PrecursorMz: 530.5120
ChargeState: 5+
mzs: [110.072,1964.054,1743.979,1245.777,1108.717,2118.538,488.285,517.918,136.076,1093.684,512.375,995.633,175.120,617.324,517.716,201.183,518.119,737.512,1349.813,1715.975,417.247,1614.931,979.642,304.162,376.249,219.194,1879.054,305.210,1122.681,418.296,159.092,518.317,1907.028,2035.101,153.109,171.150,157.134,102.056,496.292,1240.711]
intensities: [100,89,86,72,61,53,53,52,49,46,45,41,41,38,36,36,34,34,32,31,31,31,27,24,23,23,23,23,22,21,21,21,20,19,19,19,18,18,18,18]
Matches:
- (itraq8)-K(itraq8)LENM(ox)YHLFQLK(itraq8)R - very strong, 99%
Modifications: an iTRAQ 8-plex tag on the N-terminus, an iTRAQ 8-plex tag on K1, oxidation on M5 and an iTRAQ 8-plex tag on K12
Theoretical neutral mass: 2647.5400 Da
Bond coverage: 8 of 12
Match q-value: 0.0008
Stretches of unproven order: L2-E3, F9-K12
Assigned peaks:
| m/z | ion |
|---|---|
| 102.056 | E immonium |
| 110.072 | H immonium |
| 136.076 | Y immonium |
| 175.120 | y1 |
| 517.716 | p-CH4SO^5+ |
| 517.918 | p-CH4SO^5+ iso1 |
| 518.119 | p-CH4SO^5+ iso2 |
| 518.317 | p-CH4SO^5+ iso3 |
| 737.512 | b1 |
| 979.642 | b3 |
| 995.633 | y5 |
| 1093.684 | b4 |
| 1108.717 | y6 |
| 1240.711 | b5 |
| 1245.777 | y7 |

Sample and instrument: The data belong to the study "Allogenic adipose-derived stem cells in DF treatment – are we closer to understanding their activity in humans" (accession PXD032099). Sample organism: Homo sapiens. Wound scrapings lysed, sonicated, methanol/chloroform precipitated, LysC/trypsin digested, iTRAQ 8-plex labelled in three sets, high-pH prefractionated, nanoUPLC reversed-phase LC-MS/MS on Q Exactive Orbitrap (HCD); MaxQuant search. Sample details: material: wound scraping; clinical group: neuropathic diabetic foot ulcer. Digested with trypsin. Measured on Q Exactive. Fragments with a clear isotope pattern were recalculated as singly charged ions.